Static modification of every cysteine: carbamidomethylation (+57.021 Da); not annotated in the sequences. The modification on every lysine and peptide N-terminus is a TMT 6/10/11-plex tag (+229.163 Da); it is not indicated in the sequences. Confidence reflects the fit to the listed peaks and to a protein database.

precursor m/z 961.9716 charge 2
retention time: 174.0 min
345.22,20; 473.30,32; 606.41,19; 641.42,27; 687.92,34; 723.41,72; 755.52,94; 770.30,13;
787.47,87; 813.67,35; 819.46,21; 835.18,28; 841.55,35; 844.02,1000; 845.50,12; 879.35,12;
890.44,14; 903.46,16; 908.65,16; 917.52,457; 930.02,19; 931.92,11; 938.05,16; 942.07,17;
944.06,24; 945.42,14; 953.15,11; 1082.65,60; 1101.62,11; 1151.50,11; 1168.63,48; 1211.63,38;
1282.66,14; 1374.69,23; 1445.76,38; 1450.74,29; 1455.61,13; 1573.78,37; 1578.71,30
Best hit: DQPANPTEEYAQLFA (confident, 99%)
PTMs: only the fixed ones
Chemical formula: C83[13C]4H128N19[15N]O29
Theoretical neutral mass: 1921.9261 Da
Precursor mass error: +1.3 ppm
Share of listed intensity explained: 24%
Cleavages seen: 9 of 14
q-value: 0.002
Source protein: Mediator of RNA polymerase II transcription subunit 21 (MED21, Q13503)
Position in protein: 45-59
Protein's organism: Homo sapiens
Precursor neutral mass: 1921.929 Da
Specificity: one end was not made by the enzyme
Peak assignments:
345.22  b1
473.30  b2
641.42  b4
755.52  b5
787.47  b12^2+
841.55  y7
1082.65  b8
1168.63  y10
1211.63  b9
1374.69  b10
1445.76  b11
1450.74  y13
1573.78  b12
1578.71  y14

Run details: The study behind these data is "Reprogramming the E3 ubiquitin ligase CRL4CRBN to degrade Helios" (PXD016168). The biological source of the sample is Homo sapiens. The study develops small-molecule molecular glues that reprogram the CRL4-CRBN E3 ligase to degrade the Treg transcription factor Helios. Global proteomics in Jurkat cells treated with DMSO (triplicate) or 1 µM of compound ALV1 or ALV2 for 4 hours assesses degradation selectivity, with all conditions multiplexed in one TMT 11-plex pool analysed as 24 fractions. Sample conditions: run type: fraction series; strain: Jurkat; material: cells; health: T-cell acute lymphoblastic leukemia cell line; time: 4 hours; tmt channels: vehicle (DMSO) x3, ALV1 1 µM, ALV2 1 µM; fraction: 12. Digestion enzyme: trypsin. Instrument: Orbitrap Fusion Lumos, CID. Fragments were measured at unit resolution, so match them within 0.5 m/z.